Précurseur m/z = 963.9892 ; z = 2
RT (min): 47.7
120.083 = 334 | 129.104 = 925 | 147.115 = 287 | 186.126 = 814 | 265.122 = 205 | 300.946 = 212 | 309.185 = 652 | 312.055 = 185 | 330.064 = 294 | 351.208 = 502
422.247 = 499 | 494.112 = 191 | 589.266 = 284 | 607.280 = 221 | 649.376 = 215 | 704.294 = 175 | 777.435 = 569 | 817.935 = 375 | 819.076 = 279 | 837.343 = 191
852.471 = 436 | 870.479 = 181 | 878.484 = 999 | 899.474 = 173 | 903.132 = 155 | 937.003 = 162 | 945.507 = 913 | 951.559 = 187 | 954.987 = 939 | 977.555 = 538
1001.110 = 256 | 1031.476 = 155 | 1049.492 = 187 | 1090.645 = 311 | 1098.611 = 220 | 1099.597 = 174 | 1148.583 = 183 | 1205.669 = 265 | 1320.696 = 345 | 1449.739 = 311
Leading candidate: EYGKEDDLVTGANIAGFK 99%
PTMs: none
Formula: C85H131N21O30
Bond coverage: 13 of 17
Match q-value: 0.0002
Observed mass: 1925.964 Da
What each peak is: Imm-F = 120.083, y1-H2O+ = 129.104, y1+ = 147.115, internal GK = 186.126, a2+ = 265.122, y3+ = 351.208, y4+ = 422.247, b5-H2O+ = 589.266, b5+ = 607.280, y6+ = 649.376, b6-H2O+ = 704.294, y8+ = 777.435, y16++ = 817.935, b7+ = 837.343, y9+ = 878.484, y17++ = 899.474, parent-H2O++ = 954.987, y10+ = 977.555, b9-H2O+ = 1031.476, b9+ = 1049.492, y11+ = 1090.645, y12+ = 1205.669, y13+ = 1320.696, y14+ = 1449.739

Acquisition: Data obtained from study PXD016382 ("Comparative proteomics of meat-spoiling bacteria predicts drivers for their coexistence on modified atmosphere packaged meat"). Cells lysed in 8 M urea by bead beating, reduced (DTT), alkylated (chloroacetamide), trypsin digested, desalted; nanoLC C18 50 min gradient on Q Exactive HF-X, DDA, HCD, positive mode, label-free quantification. Sample details: material: bacterial cells; medium: meat simulation medium; time: exponential growth phase. Proteolysis: trypsin. Fragment spectra were generated by HCD and measured on Q Exactive HF-X.